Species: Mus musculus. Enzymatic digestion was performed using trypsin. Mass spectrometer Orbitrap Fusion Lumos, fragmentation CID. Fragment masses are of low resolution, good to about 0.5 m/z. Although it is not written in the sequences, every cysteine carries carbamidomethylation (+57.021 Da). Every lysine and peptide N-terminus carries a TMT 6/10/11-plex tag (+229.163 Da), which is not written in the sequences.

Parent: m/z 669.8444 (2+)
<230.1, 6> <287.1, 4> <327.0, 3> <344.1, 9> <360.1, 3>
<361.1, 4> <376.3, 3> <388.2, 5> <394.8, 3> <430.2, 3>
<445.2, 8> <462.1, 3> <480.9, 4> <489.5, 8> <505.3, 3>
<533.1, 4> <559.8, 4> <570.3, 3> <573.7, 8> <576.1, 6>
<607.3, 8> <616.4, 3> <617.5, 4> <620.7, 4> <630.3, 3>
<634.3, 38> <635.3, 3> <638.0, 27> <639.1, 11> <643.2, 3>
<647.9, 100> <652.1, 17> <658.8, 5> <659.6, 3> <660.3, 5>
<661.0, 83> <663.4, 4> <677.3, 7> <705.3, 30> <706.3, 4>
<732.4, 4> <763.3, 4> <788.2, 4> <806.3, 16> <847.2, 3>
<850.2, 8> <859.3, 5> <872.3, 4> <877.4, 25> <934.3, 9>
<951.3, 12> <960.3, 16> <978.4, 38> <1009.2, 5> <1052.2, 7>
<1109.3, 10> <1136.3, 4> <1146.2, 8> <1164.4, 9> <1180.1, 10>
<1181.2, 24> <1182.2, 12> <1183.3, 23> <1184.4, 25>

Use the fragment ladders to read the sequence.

With a charge of 2+, the precursor at m/z 669.8444 amounts to 1337.674 Da as a neutral molecule.

y series, read from the C-terminus, starting from water plus a proton (19.018):
y2 361.1: +342.1 = a gap that could be R + W
y3 462.1: +101.0 = T
y4 533.1: +71.0 = A
y5 634.3: +101.2 = T
y6 763.3: +129.0 = E
y8 951.3: +188.0 = a gap that could be G + M, or S + T
Going from the last y ion to the whole peptide (MH+): 387.4 = a gap that could be A + S, or G + T, after taking off the terminal +229.16

The b ions, taken from the N-terminus, build up from a proton (1.007):
b1 287.1: +286.1 = G with the terminal +229.16
b2 388.2: +101.1 = T
b(n) 705.3: +317.1 = a gap that could be M + W
b(n) 806.3: +101.0 = T
b(n) 877.4: +71.1 = A
b(n) 978.4: +101.0 = T
b(n) 1164.4: +186.0 = W
Spacing between the final b ion and MH+ minus water: 156.3 = R

Together the steps give GT[gap 188.0]ETATWR, with each open stretch written as its mass.

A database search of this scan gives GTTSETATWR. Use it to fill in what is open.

TS weighs 188.080, for the gap of 188.0.
Peptide mass: 1337.678 Da (calculated).

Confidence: 99%
Fragment ions: 287.1: b_1; 344.1: y_2-NH3; 360.1: a_2; 361.1: y_2; 388.2: b_2; 445.2: y_3-NH3; 462.1: y_3; 533.1: y_4; 634.3: y_5; 635.3: y_5 13C; 661.0: prec-H2O^2+; 677.3: a_5; 705.3: b_5; 706.3: b_5 13C; 763.3: y_6; 806.3: b_6; 859.3: b_7-H2O; 877.4: b_7; 934.3: y_8-NH3; 951.3: y_8; 978.4: b_8; 1164.4: b_9